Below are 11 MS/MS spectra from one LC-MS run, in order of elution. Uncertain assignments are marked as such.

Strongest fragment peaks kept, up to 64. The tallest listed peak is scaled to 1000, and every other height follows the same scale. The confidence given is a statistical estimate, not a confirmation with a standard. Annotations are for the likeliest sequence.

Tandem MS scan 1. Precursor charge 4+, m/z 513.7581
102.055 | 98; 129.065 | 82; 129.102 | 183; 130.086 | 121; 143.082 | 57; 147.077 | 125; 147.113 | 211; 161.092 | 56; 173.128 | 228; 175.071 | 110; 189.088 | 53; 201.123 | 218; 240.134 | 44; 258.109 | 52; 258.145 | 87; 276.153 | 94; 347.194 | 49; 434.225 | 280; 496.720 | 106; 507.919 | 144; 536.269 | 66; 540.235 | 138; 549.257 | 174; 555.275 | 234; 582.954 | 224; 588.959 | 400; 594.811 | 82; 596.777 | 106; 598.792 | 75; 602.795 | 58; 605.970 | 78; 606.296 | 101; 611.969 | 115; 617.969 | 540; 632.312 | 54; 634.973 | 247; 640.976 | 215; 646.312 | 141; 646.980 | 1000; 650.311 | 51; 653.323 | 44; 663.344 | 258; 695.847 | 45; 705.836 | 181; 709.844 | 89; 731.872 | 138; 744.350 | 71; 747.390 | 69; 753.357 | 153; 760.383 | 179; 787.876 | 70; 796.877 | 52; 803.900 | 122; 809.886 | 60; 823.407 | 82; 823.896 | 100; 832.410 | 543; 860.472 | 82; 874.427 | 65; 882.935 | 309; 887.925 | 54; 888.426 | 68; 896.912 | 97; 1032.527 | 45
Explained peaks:
646.980 y19(3+)
832.410 y16(2+)
617.969 y18(3+)
588.959 y17(3+)
882.935 y17(2+)
434.225 y4
663.344 y12(2+)
555.275 y16(3+)
173.128 a2
201.123 b2
147.113 y1
129.102 y1-18
760.383 y14(2+)
549.257 y5
731.872 y13(2+)
147.077 SS-28 internal
803.900 y15(2+)
130.086 y1-17
175.071 SS internal
596.777 b12(2+)
823.896 y16-17(2+)
102.055 imm E
276.153 y2
258.145 y2-18
823.407 y16-18(2+)
860.472 y8
594.811 y11(2+)
747.390 y7
536.269 y15(3+)
874.427 y17-17(2+)
161.092 ST-28 internal
189.088 ST internal
347.194 y3
1032.527 y10
653.323 b13(2+)
Top candidate: ISSTGSGHHRGDLVVDSAEK
Assignment confidence: high

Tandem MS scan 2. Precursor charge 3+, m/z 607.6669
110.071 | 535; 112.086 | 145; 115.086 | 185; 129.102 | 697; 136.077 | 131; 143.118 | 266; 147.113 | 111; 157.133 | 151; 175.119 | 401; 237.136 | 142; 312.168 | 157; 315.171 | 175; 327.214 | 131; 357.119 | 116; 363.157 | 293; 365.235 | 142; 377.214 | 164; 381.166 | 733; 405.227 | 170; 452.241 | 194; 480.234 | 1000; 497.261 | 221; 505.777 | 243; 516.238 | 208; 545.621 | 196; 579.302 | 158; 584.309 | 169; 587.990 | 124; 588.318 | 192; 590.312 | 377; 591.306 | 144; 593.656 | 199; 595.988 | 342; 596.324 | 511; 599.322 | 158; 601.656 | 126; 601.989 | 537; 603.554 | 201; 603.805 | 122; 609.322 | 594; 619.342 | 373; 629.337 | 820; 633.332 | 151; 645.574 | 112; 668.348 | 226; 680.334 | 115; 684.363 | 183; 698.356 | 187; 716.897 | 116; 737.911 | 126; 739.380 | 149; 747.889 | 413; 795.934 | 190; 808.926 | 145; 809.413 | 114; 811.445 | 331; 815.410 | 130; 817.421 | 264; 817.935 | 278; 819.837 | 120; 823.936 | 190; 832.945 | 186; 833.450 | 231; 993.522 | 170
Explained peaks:
629.337 y7
601.989 parent-17(3+)
747.889 y14(2+)
175.119 y1
619.342 y12(2+)
811.445 b7
143.118 a2
817.421 y15-17(2+)
505.777 y10(2+)
497.261 y10-17(2+)
588.318 b10-17(2+)
823.936 b16(2+)
698.356 b6
315.171 y7(2+)
993.522 y10-17
584.309 b5
739.380 y14-17(2+)
112.086 imm R-17
327.214 b3
601.656 parent-18(3+)
Top candidate: GIRQENLPQRPAAASGR
Assignment confidence: fairly high

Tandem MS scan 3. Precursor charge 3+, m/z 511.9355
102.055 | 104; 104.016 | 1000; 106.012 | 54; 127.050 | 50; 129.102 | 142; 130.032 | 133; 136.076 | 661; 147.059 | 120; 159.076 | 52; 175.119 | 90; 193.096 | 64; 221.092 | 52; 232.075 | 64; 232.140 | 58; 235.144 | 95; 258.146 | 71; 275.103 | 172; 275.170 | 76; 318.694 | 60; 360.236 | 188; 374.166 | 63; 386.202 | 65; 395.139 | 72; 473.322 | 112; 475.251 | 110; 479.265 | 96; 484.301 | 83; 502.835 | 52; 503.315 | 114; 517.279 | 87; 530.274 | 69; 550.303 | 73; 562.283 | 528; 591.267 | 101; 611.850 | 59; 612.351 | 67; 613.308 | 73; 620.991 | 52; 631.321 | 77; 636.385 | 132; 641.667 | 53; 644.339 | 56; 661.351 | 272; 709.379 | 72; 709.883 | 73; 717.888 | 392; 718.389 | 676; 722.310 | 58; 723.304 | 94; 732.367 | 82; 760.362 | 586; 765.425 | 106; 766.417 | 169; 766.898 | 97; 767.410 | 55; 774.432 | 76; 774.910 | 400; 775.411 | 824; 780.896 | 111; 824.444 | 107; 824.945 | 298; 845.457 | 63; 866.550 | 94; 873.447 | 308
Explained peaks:
760.362 b6
562.283 y5
873.447 b7
661.351 y6
129.102 y1-18
475.251 y4
102.055 imm E
732.367 a6
631.321 b5
774.432 y7
275.170 y2
613.308 b5-18
258.146 y2-17
530.274 b4
386.202 y3-18
845.457 a7
Top candidate: FRPETELVSAEQK
Assignment confidence: high

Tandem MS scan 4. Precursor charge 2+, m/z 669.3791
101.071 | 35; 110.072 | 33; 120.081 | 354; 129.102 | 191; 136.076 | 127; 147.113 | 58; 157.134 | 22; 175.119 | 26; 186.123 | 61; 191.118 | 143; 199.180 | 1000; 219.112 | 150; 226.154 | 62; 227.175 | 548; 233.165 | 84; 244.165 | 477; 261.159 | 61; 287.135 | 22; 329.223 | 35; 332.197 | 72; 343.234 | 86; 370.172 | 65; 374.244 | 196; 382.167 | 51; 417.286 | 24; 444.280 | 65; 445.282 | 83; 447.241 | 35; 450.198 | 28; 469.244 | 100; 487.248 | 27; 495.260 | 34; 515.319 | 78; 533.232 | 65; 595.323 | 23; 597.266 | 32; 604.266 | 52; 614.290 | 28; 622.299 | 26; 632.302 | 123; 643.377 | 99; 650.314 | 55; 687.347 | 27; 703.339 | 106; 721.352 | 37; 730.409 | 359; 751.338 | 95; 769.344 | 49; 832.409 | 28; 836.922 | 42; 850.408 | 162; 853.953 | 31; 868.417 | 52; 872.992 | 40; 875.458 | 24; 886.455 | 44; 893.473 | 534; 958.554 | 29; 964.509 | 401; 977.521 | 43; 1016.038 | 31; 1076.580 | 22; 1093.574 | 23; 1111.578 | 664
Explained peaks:
199.180 a2
1111.578 y10
227.175 b2
893.473 y8
244.165 y2
964.509 y9
730.409 y7
120.081 imm F
374.244 b3
129.102 y1-18
219.112 FA internal
191.118 FA-28 internal
136.076 imm Y
643.377 y6
343.234 y3
233.165 IF-28 internal
445.282 b4
515.319 y5
332.197 IFA internal
444.280 y4
226.154 y2-18
261.159 IF internal
147.113 y1
447.241 y8(2+)
101.071 imm Q
495.260 IFAY internal
450.198 AYSQ internal
417.286 a4
875.458 y8-18
1093.574 y10-18
287.135 SQA internal
1076.580 b10-18
Top candidate: LIFAYSQATVPK
Assignment confidence: high

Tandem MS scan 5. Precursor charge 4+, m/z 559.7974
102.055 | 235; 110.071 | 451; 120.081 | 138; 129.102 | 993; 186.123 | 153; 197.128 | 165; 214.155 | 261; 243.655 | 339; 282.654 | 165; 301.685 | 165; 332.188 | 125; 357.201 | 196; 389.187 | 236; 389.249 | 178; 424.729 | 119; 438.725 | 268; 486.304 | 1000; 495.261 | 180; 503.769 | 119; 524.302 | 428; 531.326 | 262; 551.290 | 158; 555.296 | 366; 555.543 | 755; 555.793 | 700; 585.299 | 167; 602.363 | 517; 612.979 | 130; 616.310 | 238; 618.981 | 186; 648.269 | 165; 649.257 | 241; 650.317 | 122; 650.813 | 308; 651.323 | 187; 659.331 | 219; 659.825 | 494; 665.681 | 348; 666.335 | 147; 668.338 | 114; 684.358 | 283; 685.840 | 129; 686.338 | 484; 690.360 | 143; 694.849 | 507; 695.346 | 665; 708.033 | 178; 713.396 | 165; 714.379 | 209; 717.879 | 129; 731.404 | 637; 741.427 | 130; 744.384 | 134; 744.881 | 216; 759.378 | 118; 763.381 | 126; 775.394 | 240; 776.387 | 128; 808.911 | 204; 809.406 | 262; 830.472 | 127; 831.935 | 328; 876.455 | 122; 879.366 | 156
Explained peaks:
129.102 y1-18
555.543 parent-17(4+)
555.793 parent-17(4+)+i
695.346 b13-17(2+)
731.404 y7
602.363 y6
694.849 b13-18(2+)
659.825 b12-17(2+)
110.071 imm H
524.302 y15(3+)
555.296 parent-18(4+)
665.681 y19(3+)
531.326 y5
809.406 b15-17(2+)
214.155 a2
649.257 b6-17
616.310 b11-17(2+)
102.055 imm E
659.331 b12-18(2+)
744.881 b14-17(2+)
714.379 y7-17
808.911 b15-18(2+)
357.201 y7-18(2+)
713.396 y7-18
648.269 b6-18
301.685 y6(2+)
551.290 b10-18(2+)
744.384 b14-18(2+)
830.472 y8
668.338 b12(2+)
Top candidate: QIDGHDIRAIESAVEAAKNAK
Assignment confidence: fairly high

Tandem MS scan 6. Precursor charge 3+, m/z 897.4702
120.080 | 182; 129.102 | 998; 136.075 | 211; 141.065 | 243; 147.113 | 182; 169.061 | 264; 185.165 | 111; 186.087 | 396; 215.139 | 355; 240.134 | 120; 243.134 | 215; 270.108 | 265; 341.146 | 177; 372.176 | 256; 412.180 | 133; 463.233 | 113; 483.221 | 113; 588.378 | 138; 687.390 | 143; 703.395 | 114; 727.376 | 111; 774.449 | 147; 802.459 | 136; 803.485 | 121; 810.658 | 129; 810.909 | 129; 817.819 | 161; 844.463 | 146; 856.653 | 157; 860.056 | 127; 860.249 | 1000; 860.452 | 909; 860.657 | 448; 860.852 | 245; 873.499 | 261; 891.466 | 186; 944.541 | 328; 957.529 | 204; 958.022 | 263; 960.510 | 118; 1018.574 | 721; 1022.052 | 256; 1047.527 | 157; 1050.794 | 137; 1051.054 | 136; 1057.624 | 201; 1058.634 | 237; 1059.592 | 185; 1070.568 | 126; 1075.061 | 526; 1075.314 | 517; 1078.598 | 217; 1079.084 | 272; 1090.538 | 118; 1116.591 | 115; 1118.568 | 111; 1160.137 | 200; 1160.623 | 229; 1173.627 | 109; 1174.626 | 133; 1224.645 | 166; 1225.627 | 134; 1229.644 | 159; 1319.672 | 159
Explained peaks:
129.102 y1-18
1018.574 y10
186.087 GGA internal
215.139 a2
958.022 y18(2+)+i
372.176 b3
1022.052 y19(2+)
1078.598 y20(2+)
243.134 b2
136.075 imm Y
957.529 y18(2+)
891.466 parent-18(3+)
147.113 y1
120.080 imm F
341.146 ENP internal
1224.645 y22(2+)
774.449 y8
687.390 PFVVIM internal
463.233 y5
Top candidate: ELEYLEGKLENPEKPFVVIMGGAK
Assignment confidence: fairly high

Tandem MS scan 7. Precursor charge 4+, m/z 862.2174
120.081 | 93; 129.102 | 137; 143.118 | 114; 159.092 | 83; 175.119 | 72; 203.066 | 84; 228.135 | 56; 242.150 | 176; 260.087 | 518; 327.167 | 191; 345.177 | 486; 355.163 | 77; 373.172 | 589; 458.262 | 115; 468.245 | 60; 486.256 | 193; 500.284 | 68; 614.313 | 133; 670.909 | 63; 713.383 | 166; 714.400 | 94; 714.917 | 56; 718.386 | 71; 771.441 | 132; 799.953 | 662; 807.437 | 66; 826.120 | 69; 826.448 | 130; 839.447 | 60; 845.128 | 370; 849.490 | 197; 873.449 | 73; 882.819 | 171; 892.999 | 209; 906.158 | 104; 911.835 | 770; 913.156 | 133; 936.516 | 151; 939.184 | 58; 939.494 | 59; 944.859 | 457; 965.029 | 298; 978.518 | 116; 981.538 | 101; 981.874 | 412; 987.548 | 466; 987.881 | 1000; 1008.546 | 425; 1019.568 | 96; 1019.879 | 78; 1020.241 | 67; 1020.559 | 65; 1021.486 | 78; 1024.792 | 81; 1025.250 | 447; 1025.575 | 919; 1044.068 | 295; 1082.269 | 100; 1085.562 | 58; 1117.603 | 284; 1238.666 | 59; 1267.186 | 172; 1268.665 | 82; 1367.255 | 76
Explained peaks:
987.881 y31(3+)+i
911.835 y29(3+)
799.953 y16(2+)
373.172 b4
260.087 b3
345.177 a4
987.548 y31(3+)
944.859 y30(3+)
1025.250 y32(3+)
1008.546 y21(2+)
845.128 y27(3+)
965.029 y20(2+)
1044.068 y22(2+)
1117.603 y23(2+)
892.999 y18(2+)
849.490 y17(2+)
486.256 b5
242.150 IQ internal
1267.186 y27(2+)
882.819 y28(3+)
713.383 b7
936.516 y19(2+)
614.313 b6
771.441 y15(2+)
826.448 y26(3+)+i
458.262 a5
120.081 imm F
203.066 b2
355.163 b4-18
1367.255 y29(2+)
175.119 y1
826.120 y26(3+)
670.909 y13(2+)
468.245 b5-18
1238.666 y26(2+)
228.135 QV internal
Top candidate: SDGIIQVSIGGGKFASGSSVGNSALGAIVLAEATRR
Assignment confidence: high

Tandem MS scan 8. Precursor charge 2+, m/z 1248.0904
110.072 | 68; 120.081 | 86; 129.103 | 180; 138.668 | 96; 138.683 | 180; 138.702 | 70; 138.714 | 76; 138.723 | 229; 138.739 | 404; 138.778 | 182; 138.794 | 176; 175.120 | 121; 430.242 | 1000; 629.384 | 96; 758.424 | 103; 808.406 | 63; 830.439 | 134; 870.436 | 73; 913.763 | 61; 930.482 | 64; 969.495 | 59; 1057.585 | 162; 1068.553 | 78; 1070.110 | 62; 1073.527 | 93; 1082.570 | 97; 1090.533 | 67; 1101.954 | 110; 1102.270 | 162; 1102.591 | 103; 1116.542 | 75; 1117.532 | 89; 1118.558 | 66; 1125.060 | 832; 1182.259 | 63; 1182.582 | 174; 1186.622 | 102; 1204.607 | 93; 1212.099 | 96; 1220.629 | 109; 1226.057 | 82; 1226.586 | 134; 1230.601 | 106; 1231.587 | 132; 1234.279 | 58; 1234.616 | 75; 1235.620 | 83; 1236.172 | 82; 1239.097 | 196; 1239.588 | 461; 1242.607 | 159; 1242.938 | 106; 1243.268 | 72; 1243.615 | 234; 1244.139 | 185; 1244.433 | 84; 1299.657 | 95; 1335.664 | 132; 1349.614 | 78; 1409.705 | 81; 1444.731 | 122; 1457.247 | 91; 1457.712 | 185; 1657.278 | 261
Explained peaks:
1125.060 y19(2+)
1239.588 parent-17(2+)
1239.097 parent-18(2+)
1182.582 y20(2+)
1057.585 y9
175.120 y1
758.424 y6
1186.622 y10
629.384 y5
120.081 imm F
1116.542 y19-17(2+)
870.436 y7-17
969.495 y8-17
Top candidate: MDNQLQFCTVEEAVEEIRQGR
Assignment confidence: fairly high

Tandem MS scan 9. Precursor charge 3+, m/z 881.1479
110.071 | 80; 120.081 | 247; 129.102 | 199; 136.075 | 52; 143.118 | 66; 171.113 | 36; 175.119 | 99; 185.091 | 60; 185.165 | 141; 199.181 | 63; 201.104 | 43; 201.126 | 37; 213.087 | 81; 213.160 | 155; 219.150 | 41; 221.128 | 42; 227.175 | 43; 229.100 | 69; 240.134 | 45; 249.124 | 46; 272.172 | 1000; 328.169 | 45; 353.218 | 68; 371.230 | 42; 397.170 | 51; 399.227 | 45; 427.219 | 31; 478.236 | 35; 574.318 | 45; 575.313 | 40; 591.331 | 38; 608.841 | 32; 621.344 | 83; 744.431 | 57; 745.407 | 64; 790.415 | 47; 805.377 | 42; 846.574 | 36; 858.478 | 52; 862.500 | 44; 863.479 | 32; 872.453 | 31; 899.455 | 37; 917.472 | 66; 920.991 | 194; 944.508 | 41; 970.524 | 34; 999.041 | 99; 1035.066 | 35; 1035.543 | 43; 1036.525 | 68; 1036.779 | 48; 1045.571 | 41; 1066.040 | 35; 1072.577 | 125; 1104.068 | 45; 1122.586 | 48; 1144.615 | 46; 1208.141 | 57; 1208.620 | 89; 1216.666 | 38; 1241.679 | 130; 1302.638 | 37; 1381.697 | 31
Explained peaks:
120.081 imm F
920.991 y17(2+)
1072.577 y20(2+)
999.041 y19(2+)
175.119 y1
917.472 y8
199.181 a2
1208.141 y23(2+)
790.415 b16-17(2+)
1144.615 y10
399.227 b4
227.175 b2
371.230 a4
1045.571 y9
575.313 y5
899.455 y8-18
970.524 y18(2+)
872.453 y16(2+)
Top candidate: LLGDVFGVPEKAAEAVKNIDEAVTR
Assignment confidence: high
Looks chimeric with: ICKEATVISIEDVPSLEAAVAELNK (3+, m/z 881.47): y5 574.318, y7 744.431, b8 858.478, y9 944.508, y12 1241.679

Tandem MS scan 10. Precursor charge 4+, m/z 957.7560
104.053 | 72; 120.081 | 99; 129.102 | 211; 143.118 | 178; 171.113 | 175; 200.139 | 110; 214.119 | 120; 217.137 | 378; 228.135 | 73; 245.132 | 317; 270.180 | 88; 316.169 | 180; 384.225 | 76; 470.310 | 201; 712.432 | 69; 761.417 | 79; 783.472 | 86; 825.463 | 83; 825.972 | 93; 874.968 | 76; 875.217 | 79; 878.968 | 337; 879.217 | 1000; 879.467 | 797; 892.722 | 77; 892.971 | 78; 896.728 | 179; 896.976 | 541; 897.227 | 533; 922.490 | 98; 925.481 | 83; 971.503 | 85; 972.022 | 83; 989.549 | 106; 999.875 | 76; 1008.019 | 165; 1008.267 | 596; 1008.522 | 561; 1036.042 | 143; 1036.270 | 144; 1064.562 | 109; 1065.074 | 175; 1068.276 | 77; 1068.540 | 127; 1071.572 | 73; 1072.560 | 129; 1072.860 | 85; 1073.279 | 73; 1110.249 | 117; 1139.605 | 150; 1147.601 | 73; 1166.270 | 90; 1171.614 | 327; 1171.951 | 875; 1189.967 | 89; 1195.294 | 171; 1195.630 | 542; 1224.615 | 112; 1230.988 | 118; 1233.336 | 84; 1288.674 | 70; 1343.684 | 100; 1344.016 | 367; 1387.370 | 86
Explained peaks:
1171.951 y32(3+)+i
1195.630 y33(3+)+i
217.137 a2
1171.614 y32(3+)
245.132 b2
316.169 b3
1195.294 y33(3+)
1110.249 y30(3+)
989.549 y18(2+)
120.081 imm F
825.463 y15(2+)
761.417 y14(2+)
104.053 imm M
Top candidate: MLAPSNFASVKEFEDALSQLKTVMGRIPTPHTGVR
Assignment confidence: low

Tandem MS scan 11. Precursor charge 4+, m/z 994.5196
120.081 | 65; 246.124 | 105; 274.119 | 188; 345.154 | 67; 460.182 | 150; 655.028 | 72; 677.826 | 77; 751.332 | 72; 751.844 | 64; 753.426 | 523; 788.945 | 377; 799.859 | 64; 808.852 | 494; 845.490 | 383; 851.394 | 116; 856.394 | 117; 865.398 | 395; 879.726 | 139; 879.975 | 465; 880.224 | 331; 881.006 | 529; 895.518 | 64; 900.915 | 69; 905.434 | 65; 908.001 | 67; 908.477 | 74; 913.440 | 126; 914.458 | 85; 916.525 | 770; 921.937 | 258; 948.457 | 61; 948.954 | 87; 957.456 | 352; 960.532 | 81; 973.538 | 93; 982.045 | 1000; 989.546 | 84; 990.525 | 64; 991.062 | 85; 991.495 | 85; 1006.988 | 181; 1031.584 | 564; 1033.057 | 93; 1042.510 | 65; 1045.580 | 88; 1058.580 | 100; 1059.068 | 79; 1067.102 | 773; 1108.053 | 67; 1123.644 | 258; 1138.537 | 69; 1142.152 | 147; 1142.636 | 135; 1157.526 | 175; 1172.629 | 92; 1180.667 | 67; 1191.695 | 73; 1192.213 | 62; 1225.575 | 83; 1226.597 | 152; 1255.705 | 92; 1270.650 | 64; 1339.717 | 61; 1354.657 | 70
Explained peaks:
982.045 y18(2+)
1067.102 y20(2+)
916.525 y17(2+)
1031.584 y19(2+)
881.006 y16(2+)
753.426 y13(2+)
808.852 b14(2+)
865.398 b15(2+)
845.490 y15(2+)
788.945 y14(2+)
957.456 b17(2+)
921.937 b16(2+)
1123.644 y21(2+)
274.119 b2
1006.988 b18(2+)
1226.597 b23-18(2+)
460.182 b4
856.394 b15-18(2+)
246.124 a2
1058.580 y20-17(2+)
973.538 y18-17(2+)
1172.629 y32(3+)
948.954 b17-18(2+)+i
908.477 y33(4+)
751.332 b13(2+)
655.028 y18(3+)
1138.537 b10
345.154 b3
120.081 imm F
948.457 b17-18(2+)
Top candidate: SWADPRPEQASFEDLLAVMAALAPGHRFTLTPARPR
Assignment confidence: fairly high

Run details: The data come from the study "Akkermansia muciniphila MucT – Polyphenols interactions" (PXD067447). The sample was obtained from Akkermansia muciniphila ATCC BAA-835. Experimental condition: strain: MucT (ATCC BAA-835); material: cells; medium: basal medium; treatment: vehicle control; time: 12 h. Proteins were cut into peptides with trypsin. MS2 spectra: HCD, acquired on Orbitrap Exploris 480.